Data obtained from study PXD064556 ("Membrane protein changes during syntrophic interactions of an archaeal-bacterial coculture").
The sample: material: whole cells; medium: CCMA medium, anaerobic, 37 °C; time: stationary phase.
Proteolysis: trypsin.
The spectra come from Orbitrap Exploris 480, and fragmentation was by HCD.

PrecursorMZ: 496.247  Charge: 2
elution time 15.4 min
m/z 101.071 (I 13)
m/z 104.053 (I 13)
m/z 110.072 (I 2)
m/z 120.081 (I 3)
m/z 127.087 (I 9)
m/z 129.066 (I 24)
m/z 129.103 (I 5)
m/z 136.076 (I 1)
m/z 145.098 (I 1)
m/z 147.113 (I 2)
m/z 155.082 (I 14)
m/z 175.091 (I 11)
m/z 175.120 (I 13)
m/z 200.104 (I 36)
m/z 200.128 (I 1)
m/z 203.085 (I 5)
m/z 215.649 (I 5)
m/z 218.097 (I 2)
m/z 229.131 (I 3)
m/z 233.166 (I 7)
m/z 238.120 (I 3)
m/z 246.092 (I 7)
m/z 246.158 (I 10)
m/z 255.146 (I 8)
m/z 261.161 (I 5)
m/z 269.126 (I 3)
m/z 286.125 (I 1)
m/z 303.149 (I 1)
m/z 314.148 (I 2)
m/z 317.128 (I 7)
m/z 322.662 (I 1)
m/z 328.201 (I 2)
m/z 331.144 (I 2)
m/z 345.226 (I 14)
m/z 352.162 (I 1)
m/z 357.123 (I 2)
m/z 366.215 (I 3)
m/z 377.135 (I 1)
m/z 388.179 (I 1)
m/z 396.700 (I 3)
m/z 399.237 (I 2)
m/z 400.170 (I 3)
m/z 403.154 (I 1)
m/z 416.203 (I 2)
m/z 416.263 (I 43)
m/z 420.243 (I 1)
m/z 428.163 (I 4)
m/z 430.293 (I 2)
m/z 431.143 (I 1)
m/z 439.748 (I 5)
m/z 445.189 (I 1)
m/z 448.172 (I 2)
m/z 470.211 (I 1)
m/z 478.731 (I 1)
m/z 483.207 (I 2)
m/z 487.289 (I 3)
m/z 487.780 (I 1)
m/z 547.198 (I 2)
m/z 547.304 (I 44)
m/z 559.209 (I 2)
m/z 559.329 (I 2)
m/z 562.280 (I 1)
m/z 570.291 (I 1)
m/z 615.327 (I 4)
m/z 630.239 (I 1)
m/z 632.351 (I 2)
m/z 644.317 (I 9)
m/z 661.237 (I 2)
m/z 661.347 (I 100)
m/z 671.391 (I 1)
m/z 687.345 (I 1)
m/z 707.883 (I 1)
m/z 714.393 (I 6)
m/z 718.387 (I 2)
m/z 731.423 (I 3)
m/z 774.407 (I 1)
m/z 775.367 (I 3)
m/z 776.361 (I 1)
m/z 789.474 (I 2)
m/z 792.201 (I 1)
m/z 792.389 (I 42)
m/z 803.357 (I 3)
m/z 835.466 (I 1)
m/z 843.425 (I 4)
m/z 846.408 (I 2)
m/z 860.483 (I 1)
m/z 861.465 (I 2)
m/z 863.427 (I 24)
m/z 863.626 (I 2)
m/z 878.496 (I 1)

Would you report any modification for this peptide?
No.

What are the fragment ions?
mz,ion
175.120,y1 +R
246.158,y2 +A
345.226,y3 +V
416.263,y4 +A
547.304,y5 +M
661.347,y6 +N
792.389,y7 +M
396.700,y7++
863.427,y8 +A
129.066,b2 +GA
200.104,b3 +A
331.144,b4 +M
445.189,b5 +N
229.131,y2-NH3
328.201,y3-NH3
399.237,y4-NH3
644.317,y6-NH3
322.662,y6-NH3++
775.367,y7-NH3
846.408,y8-NH3
428.163,b5-NH3
630.239,b7-NH3
101.071,a2
303.149,a4
175.091,internal-AM-CO
203.085,internal-AM
218.097,internal-MN-CO
246.092,internal-MN
317.128,internal-AMN
377.135,internal-MNM
448.172,internal-AMNM
104.053,M immonium

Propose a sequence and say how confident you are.
GAAMNMAVAR
Match confidence: 99%
Probable co-eluting peptide: LFVSDRVR, charge 2, m/z 496.29; its peaks: b2 261.161, y3 430.293, y5 632.351, b6 718.387, y6 731.423